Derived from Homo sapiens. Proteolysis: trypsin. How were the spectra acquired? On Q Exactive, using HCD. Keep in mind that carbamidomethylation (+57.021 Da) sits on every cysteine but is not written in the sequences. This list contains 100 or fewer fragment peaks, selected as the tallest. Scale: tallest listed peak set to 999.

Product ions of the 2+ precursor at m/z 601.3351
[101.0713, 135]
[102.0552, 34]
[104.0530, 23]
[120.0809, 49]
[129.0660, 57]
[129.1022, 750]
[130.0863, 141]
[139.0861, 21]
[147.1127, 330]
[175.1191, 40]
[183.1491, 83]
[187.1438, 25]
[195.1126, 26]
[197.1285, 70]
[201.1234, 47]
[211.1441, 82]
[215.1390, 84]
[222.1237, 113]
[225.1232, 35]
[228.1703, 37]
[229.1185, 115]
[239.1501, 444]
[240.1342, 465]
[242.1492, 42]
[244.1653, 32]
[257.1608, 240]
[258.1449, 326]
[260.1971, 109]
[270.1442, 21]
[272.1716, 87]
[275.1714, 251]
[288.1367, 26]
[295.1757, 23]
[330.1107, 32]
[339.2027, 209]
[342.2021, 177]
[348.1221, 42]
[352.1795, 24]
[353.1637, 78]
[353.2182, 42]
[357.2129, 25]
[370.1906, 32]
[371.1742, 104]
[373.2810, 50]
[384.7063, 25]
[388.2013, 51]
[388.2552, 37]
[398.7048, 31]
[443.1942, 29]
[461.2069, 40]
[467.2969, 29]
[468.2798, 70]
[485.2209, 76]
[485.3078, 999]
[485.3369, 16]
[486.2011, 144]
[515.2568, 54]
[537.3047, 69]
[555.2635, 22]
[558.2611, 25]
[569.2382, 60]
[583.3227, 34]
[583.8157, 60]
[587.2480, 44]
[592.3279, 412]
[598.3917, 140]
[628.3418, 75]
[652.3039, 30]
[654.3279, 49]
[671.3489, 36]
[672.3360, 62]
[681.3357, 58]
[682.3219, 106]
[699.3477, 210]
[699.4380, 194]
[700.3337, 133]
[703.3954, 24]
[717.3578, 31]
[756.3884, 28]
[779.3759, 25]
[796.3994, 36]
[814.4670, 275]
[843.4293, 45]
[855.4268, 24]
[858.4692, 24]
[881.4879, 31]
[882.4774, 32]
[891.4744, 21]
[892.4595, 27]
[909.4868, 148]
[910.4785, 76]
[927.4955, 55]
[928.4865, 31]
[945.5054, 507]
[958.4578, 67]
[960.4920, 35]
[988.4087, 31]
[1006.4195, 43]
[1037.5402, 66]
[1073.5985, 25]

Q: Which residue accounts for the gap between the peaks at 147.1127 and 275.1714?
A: The residue matching the gap of 128.0587 is glutamine (Q), residue mass 128.0586.

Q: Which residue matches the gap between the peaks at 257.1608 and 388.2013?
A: Delta = 131.0405; match: methionine (M) (residue mass 131.0405).

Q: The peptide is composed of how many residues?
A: It contains 10 residues.

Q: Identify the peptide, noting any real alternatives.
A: QKMDTLPIQK - almost certain, 99%

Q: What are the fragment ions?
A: a1 = 101.0713, immonium M = 104.0530, y1-H2O = 129.1022, y1-NH3 = 130.0863, y1 = 147.1127, LP-CO internal = 183.1491, TL-CO internal = 187.1438, TL-H2O internal = 197.1285, LP internal = 211.1441, TL internal = 215.1390, b2-H2O = 239.1501, b2-NH3 = 240.1342, IQ internal = 242.1492, b2 = 257.1608, y2-NH3 = 258.1449, y2 = 275.1714, MDT-H2O internal = 330.1107, PIQ internal = 339.2027, MDT internal = 348.1221, b3-H2O = 370.1906, b3-NH3 = 371.1742, b3 = 388.2013, y3 = 388.2552, b7-H2O^2 = 398.7048, MDTL internal = 461.2069, y4-H2O = 467.2969, y4-NH3 = 468.2798, b4-H2O = 485.2209, y4 = 485.3078, b4-NH3 = 486.2011, y9^2 = 537.3047, b5-NH3 = 587.2480, p-H2O^2 = 592.3279, y5 = 598.3917, b6-H2O = 699.3477, y6 = 699.4380, b6-NH3 = 700.3337, b6 = 717.3578, b7-H2O = 796.3994, y7 = 814.4670, b8-H2O = 909.4868, b8 = 927.4955, y8-NH3 = 928.4865, y8 = 945.5054, b9-H2O = 1037.5402, y9 = 1073.5985

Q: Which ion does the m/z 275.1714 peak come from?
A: The peak at m/z 275.1714 is y2: the last 2 residues (QK), charge 1+.